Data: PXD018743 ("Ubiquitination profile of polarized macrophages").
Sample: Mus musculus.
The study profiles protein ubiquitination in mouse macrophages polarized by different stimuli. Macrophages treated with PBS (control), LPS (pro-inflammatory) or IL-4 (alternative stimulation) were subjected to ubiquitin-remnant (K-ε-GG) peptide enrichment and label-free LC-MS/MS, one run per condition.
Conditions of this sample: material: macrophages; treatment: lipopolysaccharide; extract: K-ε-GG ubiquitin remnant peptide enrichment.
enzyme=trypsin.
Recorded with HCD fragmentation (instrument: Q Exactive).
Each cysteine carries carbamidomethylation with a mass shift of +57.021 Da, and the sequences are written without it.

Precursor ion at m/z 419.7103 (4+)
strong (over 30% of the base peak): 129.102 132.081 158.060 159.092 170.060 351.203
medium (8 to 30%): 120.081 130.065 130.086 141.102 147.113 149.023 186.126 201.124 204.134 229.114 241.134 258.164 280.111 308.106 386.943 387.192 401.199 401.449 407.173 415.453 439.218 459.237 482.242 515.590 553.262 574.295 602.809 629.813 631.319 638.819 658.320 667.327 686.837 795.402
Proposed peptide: WVESK(+114.04)HK(+114.04)SDFGK [70%]
Precursor neutral mass: 1674.812 Da
Ions assigned: {"Imm-F": 120.08, "y1-H2O": 129.10, "y1-NH3": 130.09, "y1": 147.11, "Imm-W": 159.09, "y2": 204.13, "y3": 351.20, "p-NH3++++": 415.45, "y5": 553.26, "y9++": 631.32, "y10-H2O++": 686.84, "y6": 795.40}